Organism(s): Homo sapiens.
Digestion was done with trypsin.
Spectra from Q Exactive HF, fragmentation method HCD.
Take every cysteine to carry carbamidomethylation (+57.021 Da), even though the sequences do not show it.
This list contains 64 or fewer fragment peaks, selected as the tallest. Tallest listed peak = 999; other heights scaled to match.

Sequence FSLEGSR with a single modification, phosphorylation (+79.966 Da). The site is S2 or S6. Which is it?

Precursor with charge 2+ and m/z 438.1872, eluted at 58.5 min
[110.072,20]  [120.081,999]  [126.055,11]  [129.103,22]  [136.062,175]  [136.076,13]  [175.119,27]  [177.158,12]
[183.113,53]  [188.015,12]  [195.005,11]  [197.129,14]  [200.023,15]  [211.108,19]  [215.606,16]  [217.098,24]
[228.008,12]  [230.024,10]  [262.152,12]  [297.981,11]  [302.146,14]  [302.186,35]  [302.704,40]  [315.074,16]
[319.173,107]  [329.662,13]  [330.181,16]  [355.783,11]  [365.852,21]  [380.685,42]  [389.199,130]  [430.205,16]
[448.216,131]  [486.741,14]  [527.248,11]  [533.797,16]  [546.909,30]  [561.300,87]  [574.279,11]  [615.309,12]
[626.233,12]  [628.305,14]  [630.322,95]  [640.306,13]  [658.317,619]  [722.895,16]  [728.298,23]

The observation of y3 at 319.173, y4 at 448.216 and y5 at 561.300 is consistent with S2 and inconsistent with S6. Modification site S2, peptide FS(ph)LEGSR.

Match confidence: 99%
Peak labels:
175.119 → y1
262.152 → y2
319.173 → y3
448.216 → y4
561.300 → y5
728.298 → y6
315.074 → b2
302.146 → y3-17
430.205 → y4-18
215.606 → y4-18^2
630.322 → y6-98
217.098 → b2-98
330.181 → b3-98
389.199 → p-98^2
120.081 → Imm-F